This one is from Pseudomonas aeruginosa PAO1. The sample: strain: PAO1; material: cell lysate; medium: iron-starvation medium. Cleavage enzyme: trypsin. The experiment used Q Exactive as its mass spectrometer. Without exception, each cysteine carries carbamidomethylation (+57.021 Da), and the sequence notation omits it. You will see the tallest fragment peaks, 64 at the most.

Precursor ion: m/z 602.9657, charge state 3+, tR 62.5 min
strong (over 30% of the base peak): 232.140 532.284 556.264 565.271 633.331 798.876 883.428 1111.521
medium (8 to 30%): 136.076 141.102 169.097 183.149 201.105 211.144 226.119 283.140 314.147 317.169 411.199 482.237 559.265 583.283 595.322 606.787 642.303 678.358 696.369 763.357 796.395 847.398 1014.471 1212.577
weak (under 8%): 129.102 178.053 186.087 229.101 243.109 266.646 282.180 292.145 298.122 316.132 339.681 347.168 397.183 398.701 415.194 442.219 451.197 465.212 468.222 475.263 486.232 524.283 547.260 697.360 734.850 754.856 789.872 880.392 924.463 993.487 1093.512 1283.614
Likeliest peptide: LPAGGQATPMSYTGKDGR
ID confidence: almost certain, 99%
Other contenders: none
Modifications: none; Elemental formula: C76H123N23O26S; Calculated monoisotopic mass: 1805.8730 Da; Mass error: +1.2 ppm; Cleavages seen: 15 of 17; Protein: Glucose dehydrogenase (gcd, Q9I1I5); Residues: 757-774; Organism: Pseudomonas aeruginosa; Precursor neutral mass: 1805.875 Da
Interpreted peaks:
  136.076 imm. Y
  141.102 PA-CO internal
  169.097 PA internal
  183.149 a(2)
  186.087 GQ internal
  201.105 PM-CO internal
  211.144 b(2)
  226.119 PAG internal
  229.101 PM internal
  232.140 y(2)
  243.109 GGQ internal
  266.646 y(5)++
  282.180 b(3)
  283.140 PAGG internal
  298.122 PMS-H2O internal
  314.147 AGGQ internal
  316.132 PMS internal
  317.169 y(6)++
  347.168 y(3)
  398.701 y(7)++
  411.199 PAGGQ internal
  442.219 y(8)++
  475.263 y(4)
  482.237 PAGGQA internal
  524.283 b(6)
  532.284 y(5)
  547.260 y(10)-H2O++
  556.264 y(10)++
  565.271 y(17)+++
  595.322 b(7)
  606.787 y(11)++
  633.331 y(6)
  642.303 y(12)++
  678.358 b(8)-H2O
  696.369 b(8)
  734.850 y(14)++
  763.357 y(15)++
  789.872 y(16)-H2O++
  796.395 y(7)
  798.876 y(16)++
  847.398 y(17)++
  883.428 y(8)
  924.463 b(10)
  993.487 b(11)-H2O
  1014.471 y(9)
  1093.512 y(10)-H2O
  1111.521 y(10)
  1212.577 y(11)
  1283.614 y(12)